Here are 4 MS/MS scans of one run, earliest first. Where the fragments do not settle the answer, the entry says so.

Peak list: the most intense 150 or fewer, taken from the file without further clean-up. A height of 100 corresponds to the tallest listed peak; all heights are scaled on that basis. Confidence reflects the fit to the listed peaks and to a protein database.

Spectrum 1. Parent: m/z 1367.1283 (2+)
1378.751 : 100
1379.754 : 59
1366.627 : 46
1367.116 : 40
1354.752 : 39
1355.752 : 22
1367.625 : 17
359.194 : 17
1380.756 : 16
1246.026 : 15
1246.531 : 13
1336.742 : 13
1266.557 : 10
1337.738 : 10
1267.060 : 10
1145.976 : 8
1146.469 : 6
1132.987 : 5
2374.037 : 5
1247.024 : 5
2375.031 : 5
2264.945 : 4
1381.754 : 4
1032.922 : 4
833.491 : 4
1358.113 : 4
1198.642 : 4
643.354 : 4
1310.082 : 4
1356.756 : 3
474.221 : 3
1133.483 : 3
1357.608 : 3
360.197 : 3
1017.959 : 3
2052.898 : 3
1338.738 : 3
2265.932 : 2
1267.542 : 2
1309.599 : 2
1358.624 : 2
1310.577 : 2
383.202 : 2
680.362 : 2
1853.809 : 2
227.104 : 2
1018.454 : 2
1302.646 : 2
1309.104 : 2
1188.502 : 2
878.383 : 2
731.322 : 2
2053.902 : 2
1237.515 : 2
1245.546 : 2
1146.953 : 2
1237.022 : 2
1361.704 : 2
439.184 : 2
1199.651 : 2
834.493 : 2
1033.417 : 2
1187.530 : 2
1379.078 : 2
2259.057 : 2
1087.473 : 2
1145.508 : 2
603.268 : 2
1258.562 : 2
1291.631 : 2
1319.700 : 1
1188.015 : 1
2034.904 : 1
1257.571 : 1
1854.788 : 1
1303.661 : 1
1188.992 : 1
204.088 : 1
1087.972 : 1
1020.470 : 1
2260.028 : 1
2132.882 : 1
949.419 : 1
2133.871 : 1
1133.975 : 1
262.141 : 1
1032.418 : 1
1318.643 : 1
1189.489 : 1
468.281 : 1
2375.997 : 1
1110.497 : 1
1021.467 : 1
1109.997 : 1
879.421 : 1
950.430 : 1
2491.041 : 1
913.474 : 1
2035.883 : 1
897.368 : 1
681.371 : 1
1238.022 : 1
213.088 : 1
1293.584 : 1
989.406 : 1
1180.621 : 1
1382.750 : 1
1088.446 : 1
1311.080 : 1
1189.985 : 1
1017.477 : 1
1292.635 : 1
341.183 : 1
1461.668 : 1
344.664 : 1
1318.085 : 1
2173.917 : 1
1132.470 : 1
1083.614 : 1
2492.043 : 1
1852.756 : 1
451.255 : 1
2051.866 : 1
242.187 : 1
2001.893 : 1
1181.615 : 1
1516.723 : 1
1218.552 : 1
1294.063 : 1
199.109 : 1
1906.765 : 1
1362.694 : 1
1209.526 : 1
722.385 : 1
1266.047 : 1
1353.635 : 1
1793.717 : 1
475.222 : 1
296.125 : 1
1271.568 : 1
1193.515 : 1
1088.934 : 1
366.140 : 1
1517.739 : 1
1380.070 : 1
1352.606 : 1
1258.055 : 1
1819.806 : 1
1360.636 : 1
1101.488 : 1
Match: unknown

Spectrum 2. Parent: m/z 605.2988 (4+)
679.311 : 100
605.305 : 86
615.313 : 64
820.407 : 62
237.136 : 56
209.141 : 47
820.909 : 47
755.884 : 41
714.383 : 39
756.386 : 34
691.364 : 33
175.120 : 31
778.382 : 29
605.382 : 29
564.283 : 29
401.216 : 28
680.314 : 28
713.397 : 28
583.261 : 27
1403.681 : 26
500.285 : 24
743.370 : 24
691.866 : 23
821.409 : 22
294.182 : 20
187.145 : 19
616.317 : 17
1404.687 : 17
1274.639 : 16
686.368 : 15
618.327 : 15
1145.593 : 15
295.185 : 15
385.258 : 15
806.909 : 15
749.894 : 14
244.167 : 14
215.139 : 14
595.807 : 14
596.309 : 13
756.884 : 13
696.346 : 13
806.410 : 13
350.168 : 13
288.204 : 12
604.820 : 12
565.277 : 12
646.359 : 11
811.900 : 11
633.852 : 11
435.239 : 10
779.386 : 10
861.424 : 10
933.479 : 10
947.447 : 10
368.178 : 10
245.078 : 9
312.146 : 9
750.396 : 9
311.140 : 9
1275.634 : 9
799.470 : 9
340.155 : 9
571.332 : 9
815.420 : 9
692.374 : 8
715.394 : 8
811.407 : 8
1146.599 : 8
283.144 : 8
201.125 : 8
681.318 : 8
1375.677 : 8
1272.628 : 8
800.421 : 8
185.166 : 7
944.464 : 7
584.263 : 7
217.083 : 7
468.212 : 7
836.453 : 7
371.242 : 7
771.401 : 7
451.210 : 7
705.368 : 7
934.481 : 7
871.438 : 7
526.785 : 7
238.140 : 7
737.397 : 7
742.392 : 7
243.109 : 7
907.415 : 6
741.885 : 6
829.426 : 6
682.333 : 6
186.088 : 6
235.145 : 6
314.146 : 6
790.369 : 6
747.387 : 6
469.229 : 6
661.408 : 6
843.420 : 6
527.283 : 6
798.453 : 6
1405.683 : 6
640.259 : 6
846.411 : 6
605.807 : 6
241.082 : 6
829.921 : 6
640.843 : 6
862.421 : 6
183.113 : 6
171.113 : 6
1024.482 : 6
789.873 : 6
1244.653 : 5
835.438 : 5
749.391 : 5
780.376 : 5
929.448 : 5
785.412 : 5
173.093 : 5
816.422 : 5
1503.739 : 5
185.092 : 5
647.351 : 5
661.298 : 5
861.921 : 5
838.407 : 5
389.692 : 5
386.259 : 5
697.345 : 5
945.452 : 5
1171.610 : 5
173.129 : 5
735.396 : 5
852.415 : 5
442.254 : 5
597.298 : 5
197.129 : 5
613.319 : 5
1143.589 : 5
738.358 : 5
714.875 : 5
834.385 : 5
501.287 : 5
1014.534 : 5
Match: no peptide assigned

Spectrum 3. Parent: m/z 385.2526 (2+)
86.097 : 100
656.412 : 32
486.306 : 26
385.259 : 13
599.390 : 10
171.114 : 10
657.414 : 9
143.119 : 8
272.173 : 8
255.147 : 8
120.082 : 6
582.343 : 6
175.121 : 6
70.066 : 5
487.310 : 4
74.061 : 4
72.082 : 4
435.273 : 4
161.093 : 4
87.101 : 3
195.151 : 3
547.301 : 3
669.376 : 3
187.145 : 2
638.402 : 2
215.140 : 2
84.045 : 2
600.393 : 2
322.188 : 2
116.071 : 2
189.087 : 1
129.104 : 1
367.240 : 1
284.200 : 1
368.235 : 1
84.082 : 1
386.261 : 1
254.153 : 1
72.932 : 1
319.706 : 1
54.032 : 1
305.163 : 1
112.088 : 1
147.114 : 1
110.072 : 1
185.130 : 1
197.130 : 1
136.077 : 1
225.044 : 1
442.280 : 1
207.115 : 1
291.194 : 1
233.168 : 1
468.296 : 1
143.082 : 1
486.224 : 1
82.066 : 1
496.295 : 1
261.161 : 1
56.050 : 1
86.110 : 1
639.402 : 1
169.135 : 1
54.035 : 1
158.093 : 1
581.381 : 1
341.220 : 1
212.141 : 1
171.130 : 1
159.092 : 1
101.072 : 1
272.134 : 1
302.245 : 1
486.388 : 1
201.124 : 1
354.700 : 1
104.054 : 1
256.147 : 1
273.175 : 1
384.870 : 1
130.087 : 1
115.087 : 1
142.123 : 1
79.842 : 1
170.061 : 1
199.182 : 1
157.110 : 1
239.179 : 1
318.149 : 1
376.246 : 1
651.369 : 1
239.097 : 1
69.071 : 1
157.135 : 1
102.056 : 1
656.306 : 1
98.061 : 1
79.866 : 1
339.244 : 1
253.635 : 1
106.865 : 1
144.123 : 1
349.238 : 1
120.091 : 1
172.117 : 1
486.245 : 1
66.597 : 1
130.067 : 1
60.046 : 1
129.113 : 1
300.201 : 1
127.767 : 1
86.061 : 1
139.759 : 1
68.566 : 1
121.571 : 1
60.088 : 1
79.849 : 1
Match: LGLTLPR (prob. 70%)
Marked peaks: imm. P = 70.066, imm. T = 74.061, imm. L/I = 86.097, imm. L/I 13C = 87.101, imm. R-17 = 112.088, imm. R = 129.113, a2 = 143.119, a2 13C = 144.123, y1-18 = 157.110, y1-17 = 158.093, b2 = 171.114, b2 13C = 172.117, y1 = 175.121, internal-LT-28 = 187.145, internal-LT-18 = 197.130, internal-LT = 215.140, y2-17 = 255.147, y2-17 13C = 256.147, y2 = 272.173, y2 13C = 273.175, b3 = 284.200, y5-18^2 = 291.194, y5^2 = 300.201, y6-18^2 = 319.706, b4-18 = 367.240, y3-17 = 368.235, prec-18^2 = 376.246, y4-18 = 468.296, y4 = 486.306, y4 13C = 487.310, y5-18 = 581.381, y5 = 599.390, y5 13C = 600.393, y6-18 = 638.402, y6-18 13C = 639.402, y6 = 656.412, y6 13C = 657.414

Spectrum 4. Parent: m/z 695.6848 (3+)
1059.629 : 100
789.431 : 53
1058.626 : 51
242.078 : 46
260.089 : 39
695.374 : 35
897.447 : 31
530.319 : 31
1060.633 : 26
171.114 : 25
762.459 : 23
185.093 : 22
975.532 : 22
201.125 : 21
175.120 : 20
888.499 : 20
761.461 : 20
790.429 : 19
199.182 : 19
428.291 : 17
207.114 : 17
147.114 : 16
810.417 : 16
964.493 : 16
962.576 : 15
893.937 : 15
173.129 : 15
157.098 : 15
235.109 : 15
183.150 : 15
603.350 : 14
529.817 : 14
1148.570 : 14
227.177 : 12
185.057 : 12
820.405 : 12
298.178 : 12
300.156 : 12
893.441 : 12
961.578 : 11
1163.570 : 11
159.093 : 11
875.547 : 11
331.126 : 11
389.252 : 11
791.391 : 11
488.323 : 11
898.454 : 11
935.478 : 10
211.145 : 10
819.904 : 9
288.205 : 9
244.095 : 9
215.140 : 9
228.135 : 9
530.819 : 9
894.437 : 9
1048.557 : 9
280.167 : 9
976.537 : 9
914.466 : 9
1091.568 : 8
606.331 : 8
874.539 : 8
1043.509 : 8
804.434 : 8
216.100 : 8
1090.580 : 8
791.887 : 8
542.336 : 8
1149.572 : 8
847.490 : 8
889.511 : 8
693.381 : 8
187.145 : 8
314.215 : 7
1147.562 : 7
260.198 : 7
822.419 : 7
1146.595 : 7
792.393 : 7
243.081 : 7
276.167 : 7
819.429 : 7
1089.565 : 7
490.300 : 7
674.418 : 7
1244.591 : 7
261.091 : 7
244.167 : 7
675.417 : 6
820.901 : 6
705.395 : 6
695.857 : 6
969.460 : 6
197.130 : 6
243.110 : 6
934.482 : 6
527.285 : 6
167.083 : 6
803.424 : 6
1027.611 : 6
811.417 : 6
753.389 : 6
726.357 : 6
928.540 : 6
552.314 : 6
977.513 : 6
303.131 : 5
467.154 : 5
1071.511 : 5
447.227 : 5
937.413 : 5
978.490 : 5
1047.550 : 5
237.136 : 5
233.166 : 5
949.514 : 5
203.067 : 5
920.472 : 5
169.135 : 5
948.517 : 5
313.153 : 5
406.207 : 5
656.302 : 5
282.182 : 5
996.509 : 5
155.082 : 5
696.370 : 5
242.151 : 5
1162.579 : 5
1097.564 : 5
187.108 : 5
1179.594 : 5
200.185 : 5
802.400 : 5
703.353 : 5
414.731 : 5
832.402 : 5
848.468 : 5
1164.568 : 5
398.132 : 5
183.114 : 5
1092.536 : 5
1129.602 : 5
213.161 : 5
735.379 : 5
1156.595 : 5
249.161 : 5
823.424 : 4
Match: unidentified

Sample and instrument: The sample originates from Equus caballus. The sample: material: airway mucus from bronchoalveolar lavage fluid; extract: Alcian Blue precipitated mucus pellet, FASP tryptic digest. Enzyme: trypsin. Fragment spectra were generated by HCD and measured on Q Exactive HF.